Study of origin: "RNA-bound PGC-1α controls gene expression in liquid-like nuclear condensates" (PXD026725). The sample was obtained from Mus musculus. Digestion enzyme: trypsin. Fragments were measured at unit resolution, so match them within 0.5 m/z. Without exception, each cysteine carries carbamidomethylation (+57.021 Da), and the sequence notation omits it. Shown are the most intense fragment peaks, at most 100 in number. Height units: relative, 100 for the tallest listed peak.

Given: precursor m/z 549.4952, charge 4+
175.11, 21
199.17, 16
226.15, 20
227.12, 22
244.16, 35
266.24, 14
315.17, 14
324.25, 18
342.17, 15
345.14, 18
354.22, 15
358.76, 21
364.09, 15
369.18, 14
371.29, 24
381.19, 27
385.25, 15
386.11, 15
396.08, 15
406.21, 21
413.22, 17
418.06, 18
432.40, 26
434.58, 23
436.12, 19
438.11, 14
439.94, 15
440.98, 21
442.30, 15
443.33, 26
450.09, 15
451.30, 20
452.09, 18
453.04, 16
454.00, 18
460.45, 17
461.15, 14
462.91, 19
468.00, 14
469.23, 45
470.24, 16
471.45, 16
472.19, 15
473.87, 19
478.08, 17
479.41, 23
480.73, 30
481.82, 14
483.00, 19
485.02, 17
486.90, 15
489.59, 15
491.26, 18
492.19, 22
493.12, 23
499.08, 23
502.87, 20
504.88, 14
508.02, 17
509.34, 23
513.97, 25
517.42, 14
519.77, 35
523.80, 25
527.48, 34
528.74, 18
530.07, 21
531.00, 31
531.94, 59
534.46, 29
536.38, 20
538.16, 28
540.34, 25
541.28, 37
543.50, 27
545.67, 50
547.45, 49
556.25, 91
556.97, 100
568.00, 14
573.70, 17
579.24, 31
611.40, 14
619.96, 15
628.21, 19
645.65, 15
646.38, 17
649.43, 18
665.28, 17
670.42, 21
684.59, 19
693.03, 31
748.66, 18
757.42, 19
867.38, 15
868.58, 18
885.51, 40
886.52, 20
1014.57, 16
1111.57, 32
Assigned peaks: y3 +EHK (413.22); y4 +K (541.28); y5 +E (670.42); y7 +SQ (885.51); y8 +E (1014.57); y9 +P (1111.57); y9(2+) (556.25); y11(2+) +GE (649.43); y12(2+) +S (693.03); b2 +QD (244.16); b3 +H (381.19); b4 +Q (509.34); b6(2+) +SS (342.17); b7(2+) +Q (406.21); y2-18 (266.24); b2-18 (226.15); b2-17 (227.12); b4-18 (491.26); b4-17 (492.19); b5-17 (579.24); b6-18 (665.28); b9-18(2+) (469.23); y7+i (886.52)
Proposed peptide: QDHQSSQSGEPESQEKEHK
ID confidence: confident, 99%
Modifications: none
Calculated monoisotopic mass: 2193.9523 Da
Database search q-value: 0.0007
Species: Mus musculus
Precursor neutral mass: 2193.952 Da
Residues the ladder does not order: Q1-D2, G9-E10, S13-Q14, E17-K19